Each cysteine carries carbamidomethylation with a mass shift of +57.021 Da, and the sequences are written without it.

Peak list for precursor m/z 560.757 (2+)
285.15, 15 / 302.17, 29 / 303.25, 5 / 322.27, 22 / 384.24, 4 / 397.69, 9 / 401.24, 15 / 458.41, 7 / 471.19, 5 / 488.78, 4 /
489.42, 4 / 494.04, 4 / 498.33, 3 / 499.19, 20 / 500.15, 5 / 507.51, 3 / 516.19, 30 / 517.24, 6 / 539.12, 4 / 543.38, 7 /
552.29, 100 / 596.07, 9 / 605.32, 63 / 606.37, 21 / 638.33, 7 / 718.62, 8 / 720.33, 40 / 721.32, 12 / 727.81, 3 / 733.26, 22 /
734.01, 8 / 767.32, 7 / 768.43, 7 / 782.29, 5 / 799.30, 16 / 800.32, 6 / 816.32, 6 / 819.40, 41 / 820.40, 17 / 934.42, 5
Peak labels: 322.27: y2 +FR, 605.32: y5 +PAD, 720.33: y6 +D, 819.40: y7 +V, 934.42: y8 +D, 302.17: b2 +WD, 401.24: b3 +V, 516.19: b4 +D, 799.30: b7 +PAD, 498.33: b4-H2O, 782.29: b7-NH3, 517.24: b4 13C, 606.37: y5 13C, 721.32: y6 13C, 800.32: b7 13C, 820.40: y7 13C
Ranking:
  WDVDPADFR	firm
Modified residues: none
Molecular formula: C51H69N13O16
Calculated mass: 1119.4985 Da
Share of listed intensity explained: 55%
Bond coverage: 5 of 8
Precursor neutral mass: 1119.499 Da
Stretches of unproven order: P5-D7, F8-R9

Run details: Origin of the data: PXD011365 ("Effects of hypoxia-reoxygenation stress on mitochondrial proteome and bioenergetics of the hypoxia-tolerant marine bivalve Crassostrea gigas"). The sample was prepared from Magallana gigas. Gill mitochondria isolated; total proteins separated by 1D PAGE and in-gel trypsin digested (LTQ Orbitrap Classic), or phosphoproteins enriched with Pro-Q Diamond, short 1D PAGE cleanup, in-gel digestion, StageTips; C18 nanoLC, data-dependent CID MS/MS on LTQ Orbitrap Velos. The sample: material: gill mitochondria; extract: phosphoprotein-enriched mitochondrial proteins. Protease for the digest: trypsin. Expect fragment mass errors of up to 0.5 m/z.